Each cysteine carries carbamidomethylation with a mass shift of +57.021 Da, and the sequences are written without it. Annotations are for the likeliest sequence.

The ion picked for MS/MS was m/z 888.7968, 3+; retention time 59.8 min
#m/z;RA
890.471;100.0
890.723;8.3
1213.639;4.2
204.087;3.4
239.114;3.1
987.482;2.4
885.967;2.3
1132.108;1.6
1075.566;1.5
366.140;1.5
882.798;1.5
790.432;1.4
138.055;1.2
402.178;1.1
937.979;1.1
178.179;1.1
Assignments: 790.432 = y7, 1075.566 = y20^2+, 1132.108 = y21^2+, 1213.639 = y22^2+, 239.114 = b2, 402.178 = b3, 937.979 = b17^2+, 882.798 = precursor-18^3+
Match: THYISVLTENGKTTETVLDSQVTK (60%) / something else (40%)
Neutral mass: 2663.369 Da

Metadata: The protease used was trypsin. Tandem mass spectra were obtained on Orbitrap Fusion Lumos by means of HCD fragmentation.